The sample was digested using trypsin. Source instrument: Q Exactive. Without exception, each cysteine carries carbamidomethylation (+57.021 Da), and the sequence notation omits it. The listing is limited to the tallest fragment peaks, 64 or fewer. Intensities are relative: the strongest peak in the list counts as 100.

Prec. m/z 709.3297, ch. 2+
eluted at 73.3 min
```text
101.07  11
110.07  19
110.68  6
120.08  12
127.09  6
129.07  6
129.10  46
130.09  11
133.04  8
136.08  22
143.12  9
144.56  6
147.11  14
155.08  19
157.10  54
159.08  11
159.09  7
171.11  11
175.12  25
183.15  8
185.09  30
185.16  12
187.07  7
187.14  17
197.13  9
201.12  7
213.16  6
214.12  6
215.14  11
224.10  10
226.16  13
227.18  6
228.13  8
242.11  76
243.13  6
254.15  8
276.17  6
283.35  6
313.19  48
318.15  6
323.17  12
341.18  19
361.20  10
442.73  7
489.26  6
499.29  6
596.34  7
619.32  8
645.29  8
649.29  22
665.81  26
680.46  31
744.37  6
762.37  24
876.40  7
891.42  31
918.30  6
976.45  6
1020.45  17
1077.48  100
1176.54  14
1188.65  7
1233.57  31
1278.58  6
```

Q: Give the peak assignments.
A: [(175.12, "y1"), (361.20, "y2"), (489.26, "y3"), (649.29, "y4"), (762.37, "y5"), (891.42, "y6"), (1020.45, "y7"), (1077.48, "y8"), (1176.54, "y9"), (1233.57, "y10"), (665.81, "y11(2+)"), (185.09, "b2"), (242.11, "b3"), (341.18, "b4"), (224.10, "b3-18"), (323.17, "b4-18"), (157.10, "a2"), (214.12, "a3"), (313.19, "a4"), (127.09, "internal-PG-28"), (155.08, "internal-PG"), (159.08, "internal-GE-28"), (187.07, "internal-GE"), (215.14, "internal-EL-28"), (243.13, "internal-EL"), (254.15, "internal-PGV"), (101.07, "imm. Q"), (133.04, "imm. C(cam)"), (159.09, "imm. W")]

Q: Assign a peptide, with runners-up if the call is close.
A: SPGVGEELCQWR 0.99

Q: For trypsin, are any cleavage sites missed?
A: Zero missed sites.

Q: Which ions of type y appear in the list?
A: y1, y2, y3, y4, y5, y6, y7, y8, y9, y10 and y11.

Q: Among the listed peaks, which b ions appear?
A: b2, b3 and b4.

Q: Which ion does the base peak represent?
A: It is y8 at m/z 1077.48: the last 8 residues (GEELCQWR), charge 1+.